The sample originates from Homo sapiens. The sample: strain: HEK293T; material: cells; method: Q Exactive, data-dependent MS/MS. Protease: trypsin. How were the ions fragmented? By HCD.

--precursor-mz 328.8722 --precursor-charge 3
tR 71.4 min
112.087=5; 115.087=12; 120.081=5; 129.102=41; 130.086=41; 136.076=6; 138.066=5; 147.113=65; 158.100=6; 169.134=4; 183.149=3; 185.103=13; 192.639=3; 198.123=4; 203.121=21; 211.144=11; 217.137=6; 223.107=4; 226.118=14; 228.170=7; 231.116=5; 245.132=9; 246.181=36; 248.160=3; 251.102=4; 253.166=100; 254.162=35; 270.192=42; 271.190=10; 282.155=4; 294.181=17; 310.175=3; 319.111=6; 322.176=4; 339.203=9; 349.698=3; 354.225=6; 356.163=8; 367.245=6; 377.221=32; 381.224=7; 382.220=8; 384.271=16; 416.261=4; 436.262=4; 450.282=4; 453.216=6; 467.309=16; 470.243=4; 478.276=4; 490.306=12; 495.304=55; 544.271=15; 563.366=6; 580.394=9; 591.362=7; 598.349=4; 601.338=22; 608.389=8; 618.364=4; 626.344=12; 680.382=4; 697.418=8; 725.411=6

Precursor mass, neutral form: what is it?
983.595 Da; that is (m/z − 1.00728) times 3.

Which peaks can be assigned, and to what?
b2-NH3 = 253.166; y1 = 147.113; b4 = 495.304; b2 = 270.192; y1-NH3 = 130.086; y1-H2O = 129.102; y2 = 246.181; int(RP) = 254.162; y3 = 377.221; y5-NH3 = 601.338; int(MV-CO) = 203.121; a4 = 467.309; int(PQ) = 226.118; y4 = 490.306; int(PQL) = 339.203; int(LM) = 245.132; a5 = 580.394; b5 = 608.389; int(RPQ) = 382.220; b5-NH3 = 591.362; y2-H2O = 228.170; b3 = 367.245; int(LM-CO) = 217.137; imm. R-NH3 = 112.087; int(MV) = 231.116; int(PQLM) = 470.243; int(PQ-CO) = 198.123; y7^2 = 436.262; y5 = 618.364; b4-NH3 = 478.276; y6-NH3^2 = 349.698

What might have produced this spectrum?
IRPQLMVK
Probability: 0.99

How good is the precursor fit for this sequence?
Theory gives m/z 328.8723; the error is then -0.2 ppm.

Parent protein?
Nipped-B-like protein (NIPBL, Q6KC79), residues 2015 to 2022.

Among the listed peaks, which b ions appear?
b2, b3, b4 and b5.